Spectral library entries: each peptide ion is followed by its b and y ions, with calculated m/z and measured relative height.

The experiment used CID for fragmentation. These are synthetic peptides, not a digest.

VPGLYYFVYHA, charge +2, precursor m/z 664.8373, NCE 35
227.114[50][y2] 254.150[20][b3] 367.234[70][b4] 390.177[70][y3]
400.192[10][y6(2+)] 481.724[10][y7(2+)] 489.246[80][y4] 530.297[100][b5]
538.266[20][y8(2+)] 566.777[30][y9(2+)] 615.303[1000][y10(2+)] 620.313[270][b10(2+)]
636.314[200][y5] 693.361[40][b6] 799.377[270][y6] 840.429[100][b7]
939.497[70][b8] 962.441[460][y7] 1075.525[50][y8] 1102.561[210][b9]
1132.546[220][y9] 1229.599[30][y10]

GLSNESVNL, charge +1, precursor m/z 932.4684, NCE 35
372.188[23][b4] 432.245[35][y4] 501.230[209][b5] 561.288[58][y5]
588.262[128][b6] 675.331[105][y6] 687.331[1000][b7] 762.363[163][y7]
801.374[384][b8]

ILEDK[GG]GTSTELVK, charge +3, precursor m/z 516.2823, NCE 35
227.175[310][b2] 244.658[20][y4(2+)] 246.181[20][y2] 338.697[30][y6(2+)]
356.218[40][b3] 357.195[30][b5(2+)] 359.265[50][y3] 385.706[30][b6(2+)]
389.221[30][y7(2+)] 417.732[10][y8(2+)] 436.230[90][b7(2+)] 471.245[80][b4]
479.746[50][b8(2+)] 488.308[110][y4] 530.269[90][b9(2+)] 538.801[70][y9(2+)]
589.356[90][y5] 594.791[40][b10(2+)] 596.314[90][y10(2+)] 651.333[30][b11(2+)]
660.836[1000][y11(2+)] 676.388[170][y6] 700.867[70][b12(2+)] 713.383[20][b5]
717.378[370][y12(2+)] 770.404[40][b6] 777.435[40][y7] 834.457[30][y8]
871.452[20][b7]

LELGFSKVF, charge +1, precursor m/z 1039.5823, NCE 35
356.218[20][b3] 393.250[100][y3] 480.282[40][y4] 560.308[60][b5]
627.350[10][y5] 647.340[470][b6] 684.372[30][y6] 775.435[200][b7]
797.456[160][y7] 874.503[1000][b8]

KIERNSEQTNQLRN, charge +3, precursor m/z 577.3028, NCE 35
289.162[102][y2] 364.706[34][b6(2+)] 371.229[34][b3] 373.201[17][y6(2+)]
402.246[186][y3] 429.227[220][b7(2+)] 437.230[68][y7(2+)] 493.257[237][b8(2+)]
530.305[254][y4] 543.781[169][b9(2+)] 545.268[34][y9(2+)] 600.802[153][b10(2+)]
602.289[17][y10(2+)] 644.347[339][y5] 664.831[85][b11(2+)] 680.340[119][y11(2+)]
721.373[51][b12(2+)] 728.405[119][b6] 744.861[627][y12(2+)] 745.395[915][y6]
799.424[51][b13(2+)] 801.403[1000][y13(2+)] 857.448[153][b7] 873.454[169][y7]
985.506[51][b8]

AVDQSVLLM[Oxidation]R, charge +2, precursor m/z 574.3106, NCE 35
175.119[40][y1] 286.140[310][b3] 414.198[460][b4] 431.744[30][y7(2+)]
489.258[10][y8(2+)] 501.230[20][b5] 538.792[30][y9(2+)] 548.323[60][y4]
600.299[10][b6] 647.391[10][y5] 734.423[1000][y6] 862.482[330][y7]
973.502[40][b9] 977.508[50][y8]

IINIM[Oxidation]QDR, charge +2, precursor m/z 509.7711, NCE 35
175.119[20][y1] 227.175[230][b2] 290.146[40][y2] 341.218[160][b3]
396.687[220][y6(2+)] 418.204[90][y3] 453.229[140][y7(2+)] 454.302[70][b4]
565.240[310][y4] 601.338[40][b5] 678.324[200][y5] 729.396[30][b6]
792.367[1000][y6] 844.423[20][b7] 905.451[30][y7]

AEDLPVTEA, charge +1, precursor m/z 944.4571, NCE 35
316.114[20][b3] 320.145[30][y3] 429.198[40][b4] 516.266[1000][y5]
526.251[50][b5] 625.319[340][b6] 629.350[80][y6] 726.367[270][b7]
744.377[40][y7] 855.409[910][b8] 873.420[20][y8]

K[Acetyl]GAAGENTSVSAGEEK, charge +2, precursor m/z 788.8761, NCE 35
228.134[40][b2] 276.155[70][y2] 299.171[400][b3] 370.208[160][b4]
386.185[10][b8(2+)] 405.198[20][y3] 427.230[50][b5] 454.222[10][y9(2+)]
462.219[260][y4] 511.243[10][y10(2+)] 533.257[180][y5] 556.273[110][b6]
620.289[1000][y6] 670.315[80][b7] 675.313[60][y14(2+)] 703.823[10][y15(2+)]
719.357[200][y7] 771.363[230][b8] 806.389[330][y8] 858.395[40][b9]
907.437[270][y9] 957.464[180][b10] 1021.480[510][y10] 1044.496[60][b11]
1115.533[70][b12] 1150.522[200][y11] 1172.554[30][b13] 1207.544[970][y12]
1278.581[470][y13] 1301.597[90][b14] 1349.618[160][y14] 1406.639[70][y15]
1430.639[70][b15]

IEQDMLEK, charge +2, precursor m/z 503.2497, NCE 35
147.113[10][y1] 243.134[340][b2] 276.155[80][y2] 371.193[40][b3]
382.186[20][y6(2+)] 389.239[40][y3] 446.708[30][y7(2+)] 486.219[50][b4]
520.280[40][y4] 617.260[20][b5] 635.307[150][y5] 730.344[30][b6]
763.365[1000][y6] 859.387[40][b7] 892.408[160][y7]

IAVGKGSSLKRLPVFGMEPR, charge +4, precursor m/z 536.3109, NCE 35
175.119[10][y1] 185.128[30][b2] 272.172[190][y2] 368.676[30][y6(2+)]
401.214[20][y3] 469.633[30][b14(3+)] 558.643[20][y15(3+)] 581.343[30][b17(3+)]
589.276[80][y5] 601.329[20][y10(2+)] 624.357[440][b18(3+)] 653.372[1000][y18(3+)]
665.377[20][y11(2+)] 677.051[610][y19(3+)] 703.946[90][b14(2+)] 736.345[40][y6]
777.480[40][b15(2+)] 805.991[30][b16(2+)] 837.461[30][y15(2+)] 871.511[30][b17(2+)]

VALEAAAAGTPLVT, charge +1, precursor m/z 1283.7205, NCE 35
429.271[24][y4] 530.318[12][y5] 555.314[35][b6] 626.351[106][b7]
658.377[94][y7] 697.388[353][b8] 729.414[59][y8] 754.409[141][b9]
800.451[24][y9] 855.457[906][b10] 871.488[24][y10] 1000.531[12][y11]
1065.594[165][b12] 1113.615[24][y12] 1164.662[1000][b13]

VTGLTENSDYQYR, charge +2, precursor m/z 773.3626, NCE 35
258.145[50][b3] 338.182[250][y2] 371.229[130][b4] 466.241[290][y3]
472.277[70][b5] 473.207[20][y7(2+)] 537.728[20][y8(2+)] 588.252[110][y9(2+)]
601.319[110][b6] 629.304[360][y4] 644.794[70][y10(2+)] 673.305[310][y11(2+)]
715.362[180][b7] 723.828[280][y12(2+)] 744.331[360][y5] 802.394[40][b8]
831.363[490][y6] 917.421[140][b9] 945.406[790][y7] 1074.449[620][y8]
1080.484[90][b10] 1175.496[1000][y9] 1208.543[110][b11] 1288.580[30][y10]
1345.602[160][y11] 1371.606[70][b12]

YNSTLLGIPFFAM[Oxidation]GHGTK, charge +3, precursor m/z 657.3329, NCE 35
278.114[170][b2] 365.146[30][b3] 432.705[20][y8(2+)] 466.193[20][b4]
499.262[20][y5] 554.766[130][y10(2+)] 579.277[40][b5] 611.308[60][y11(2+)]
639.819[500][y12(2+)] 692.361[30][b6] 696.361[470][y13(2+)] 749.383[10][b7]
752.903[260][y14(2+)] 803.427[230][y15(2+)] 846.943[1000][y16(2+)] 862.467[10][b8]
864.403[20][y8] 903.964[100][y17(2+)] 1108.524[40][y10]